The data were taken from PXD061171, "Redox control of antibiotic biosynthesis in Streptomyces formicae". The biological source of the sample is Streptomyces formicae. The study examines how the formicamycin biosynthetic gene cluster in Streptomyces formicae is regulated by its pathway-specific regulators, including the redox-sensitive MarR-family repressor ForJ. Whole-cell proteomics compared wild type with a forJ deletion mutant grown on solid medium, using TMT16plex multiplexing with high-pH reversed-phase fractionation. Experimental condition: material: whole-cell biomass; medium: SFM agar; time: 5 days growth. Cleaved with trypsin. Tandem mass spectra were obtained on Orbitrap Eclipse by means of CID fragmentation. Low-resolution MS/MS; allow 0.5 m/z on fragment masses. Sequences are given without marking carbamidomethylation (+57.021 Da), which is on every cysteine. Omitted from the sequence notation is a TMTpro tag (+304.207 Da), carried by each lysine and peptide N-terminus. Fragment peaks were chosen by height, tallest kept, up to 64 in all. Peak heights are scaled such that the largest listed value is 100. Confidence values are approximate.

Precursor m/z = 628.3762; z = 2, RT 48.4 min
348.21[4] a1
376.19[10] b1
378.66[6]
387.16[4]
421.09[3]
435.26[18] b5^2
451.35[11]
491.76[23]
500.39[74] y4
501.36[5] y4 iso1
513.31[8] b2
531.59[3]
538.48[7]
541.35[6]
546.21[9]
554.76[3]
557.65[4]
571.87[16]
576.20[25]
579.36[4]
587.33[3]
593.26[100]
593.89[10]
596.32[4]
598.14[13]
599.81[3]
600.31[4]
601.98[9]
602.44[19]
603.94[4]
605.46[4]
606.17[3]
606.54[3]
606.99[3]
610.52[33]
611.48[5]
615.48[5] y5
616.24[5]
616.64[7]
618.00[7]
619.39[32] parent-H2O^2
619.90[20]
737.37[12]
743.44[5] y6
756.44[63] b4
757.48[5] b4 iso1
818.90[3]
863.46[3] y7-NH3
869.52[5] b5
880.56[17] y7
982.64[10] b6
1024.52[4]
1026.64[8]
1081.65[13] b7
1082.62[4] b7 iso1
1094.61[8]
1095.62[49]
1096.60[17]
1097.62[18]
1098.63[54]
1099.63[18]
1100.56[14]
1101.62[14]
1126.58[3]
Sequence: AHQDLLVR (confident, 99%)
Calculated monoisotopic mass: 1254.7369 Da
Matched intensity: 32%
Bond coverage: 7 of 7
Cleavage: one end was not made by the enzyme
Order taken from the database: none